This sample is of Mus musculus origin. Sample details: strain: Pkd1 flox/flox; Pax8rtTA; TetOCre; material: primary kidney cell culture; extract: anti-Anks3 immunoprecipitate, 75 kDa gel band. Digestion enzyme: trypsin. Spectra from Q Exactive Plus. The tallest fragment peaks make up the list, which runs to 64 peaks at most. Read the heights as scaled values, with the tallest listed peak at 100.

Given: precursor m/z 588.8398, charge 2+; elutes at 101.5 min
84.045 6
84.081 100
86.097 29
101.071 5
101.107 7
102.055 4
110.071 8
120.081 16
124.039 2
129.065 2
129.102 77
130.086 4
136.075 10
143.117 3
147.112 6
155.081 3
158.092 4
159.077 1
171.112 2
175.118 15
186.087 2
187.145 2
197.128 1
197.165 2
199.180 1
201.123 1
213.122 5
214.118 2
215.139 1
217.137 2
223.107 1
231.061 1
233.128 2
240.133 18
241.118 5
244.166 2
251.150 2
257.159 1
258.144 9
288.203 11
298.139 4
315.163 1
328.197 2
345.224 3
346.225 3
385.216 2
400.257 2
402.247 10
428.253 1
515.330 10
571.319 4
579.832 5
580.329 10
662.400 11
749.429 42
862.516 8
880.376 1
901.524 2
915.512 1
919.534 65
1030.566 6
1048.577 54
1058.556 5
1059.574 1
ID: KEGLSFLGGLR
Conf.: 99%
Modified residues: none
Elemental formula: C53H89N15O15
Theoretical neutral mass: 1175.6663 Da
Matched intensity: 74%
Measured neutral mass: 1175.665 Da
Residues whose order the peaks leave open: none
Fragment annotation: imm(E-H2O) (84.05); imm(K-NH3) (84.08); imm(L/I) (86.10); a1 (101.11); imm(E) (102.06); imm(F) (120.08); internal-GL-CO (143.12); y1-NH3 (158.09); internal-GL (171.11); y1 (175.12); internal-LS (201.12); b2-H2O (240.13); b2-NH3 (241.12); b2 (258.14); y2 (288.20); b3-NH3 (298.14); b3 (315.16); y3-NH3 (328.20); y3 (345.22); y4-NH3 (385.22); a4 (400.26); y4 (402.25); b4 (428.25); y5 (515.33); parent-H2O++ (579.83); parent-NH3++ (580.33); y6 (662.40); y7 (749.43); y8 (862.52); y9-H2O (901.52); y9 (919.53); y10-H2O (1030.57); y10 (1048.58)